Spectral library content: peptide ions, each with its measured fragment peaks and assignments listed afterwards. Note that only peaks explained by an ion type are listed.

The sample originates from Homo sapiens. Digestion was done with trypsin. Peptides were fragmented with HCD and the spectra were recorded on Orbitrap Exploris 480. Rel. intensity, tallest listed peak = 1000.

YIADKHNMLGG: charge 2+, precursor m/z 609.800
1) 133.061:33 "y2"
2) 136.076:803 "imm. Y"
3) 171.113:35 "internal-LG"
4) 246.145:46 "y3"
5) 249.160:1000 "a2"
6) 277.155:210 "b2"
7) 421.711:151 "b7^2"
8) 471.726:56 "y9^2"
9) 487.231:64 "b8^2"
10) 496.232:31 "internal-HNML"
11) 511.248:37 "internal-KHNM"
12) 528.266:31 "y10^2"
13) 628.289:73 "y6"
14) 710.365:48 "b6-H2O"
15) 739.355:46 "y7-NH3"
16) 756.382:66 "y7"
17) 842.416:46 "b7"
18) 871.409:60 "y8"
19) 924.444:25 "y9-H2O"
20) 925.417:38 "y9-NH3"
21) 942.446:284 "y9"
22) 973.463:41 "b8"
Match probability: 99%

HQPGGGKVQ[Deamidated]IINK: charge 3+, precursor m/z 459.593
1) 147.113:368 "y1"
2) 186.124:84 "internal-GK"
3) 226.119:266 "internal-QP"
4) 229.118:97 "internal-VQ[Deamidated]"
5) 243.143:89 "y2-H2O"
6) 244.129:166 "y2-NH3"
7) 248.114:147 "b2-H2O"
8) 249.098:477 "b2-NH3"
9) 261.156:506 "y2"
10) 266.125:1000 "b2"
11) 342.202:81 "internal-VQ[Deamidated]I"
12) 372.200:77 "b8-H2O^2"
13) 374.239:172 "y3"
14) 381.208:65 "b8^2"
15) 397.220:209 "internal-PGGGK"
16) 445.729:107 "b9^2"
17) 487.324:136 "y4"
18) 502.270:95 "b10^2"
19) 507.801:117 "y10^2"
20) 534.242:151 "b6"
21) 556.327:392 "y11^2"
22) 607.321:125 "b12-NH3^2"
23) 611.845:102 "y12-NH3^2"
24) 616.366:240 "y5"
25) 715.433:161 "y6"
26) 1014.599:79 "y10"
Match probability: 99%

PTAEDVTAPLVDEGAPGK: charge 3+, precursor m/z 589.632
1) 169.097:44 "internal-AP"
2) 173.093:64 "internal-TA"
3) 181.098:40 "b2-H2O"
4) 183.149:380 "internal-PL-CO"
5) 199.107:74 "b2"
6) 204.134:138 "y2"
7) 211.144:292 "internal-PL"
8) 245.077:51 "internal-ED"
9) 252.134:72 "b3-H2O"
10) 270.144:55 "b3"
11) 283.177:75 "y3-H2O"
12) 301.187:1000 "y3"
13) 302.097:67 "internal-DEG"
14) 310.212:60 "internal-PLV"
15) 372.227:68 "y4"
16) 399.191:161 "b4"
17) 425.239:120 "internal-PLVD"
18) 429.245:150 "y5"
19) 491.763:271 "y10^2"
20) 496.202:81 "b5-H2O"
21) 514.214:453 "b5"
22) 558.288:158 "y6"
23) 585.286:69 "a6"
24) 595.273:43 "b6-H2O"
25) 613.285:137 "b6"
26) 673.315:356 "y7"
27) 696.320:263 "b7-H2O"
28) 714.330:79 "b7"
29) 767.355:162 "b8-H2O"
30) 772.383:413 "y8"
31) 785.367:211 "b8"
32) 885.469:180 "y9"
33) 982.520:257 "y10"
Match probability: 99%